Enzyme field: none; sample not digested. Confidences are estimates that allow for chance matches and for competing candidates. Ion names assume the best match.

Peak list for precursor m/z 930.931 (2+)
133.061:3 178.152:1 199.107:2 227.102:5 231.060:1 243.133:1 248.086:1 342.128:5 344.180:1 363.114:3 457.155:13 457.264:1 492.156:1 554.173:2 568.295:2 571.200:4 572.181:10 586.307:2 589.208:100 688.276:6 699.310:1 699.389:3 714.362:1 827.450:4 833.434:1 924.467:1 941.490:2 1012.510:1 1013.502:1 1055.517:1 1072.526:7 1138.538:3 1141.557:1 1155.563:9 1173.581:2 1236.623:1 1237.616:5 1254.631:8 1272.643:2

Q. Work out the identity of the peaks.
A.
| m/z | ion |
|---|---|
| 133.061 | y1 |
| 199.107 | int PE-CO |
| 227.102 | int PE |
| 231.060 | y2-NH3 |
| 243.133 | b2 |
| 248.086 | y2 |
| 342.128 | int PED |
| 344.180 | int ELT |
| 363.114 | y3 |
| 457.155 | int PEDD |
| 457.264 | b4 |
| 492.156 | y4 |
| 568.295 | b5-H2O |
| 571.200 | y5-H2O |
| 572.181 | y5-NH3 |
| 586.307 | b5 |
| 589.208 | y5 |
| 688.276 | y6 |
| 699.389 | b6 |
| 827.450 | b7 |
| 924.467 | b8-NH3 |
| 941.490 | b8 |
| 1055.517 | b9-NH3 |
| 1072.526 | b9 |
| 1155.563 | b10-H2O |
| 1173.581 | b10 |
| 1254.631 | b11-H2O |
| 1272.643 | b11 |

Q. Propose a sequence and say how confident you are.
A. LELTELQNMTVPEDDN (0.99)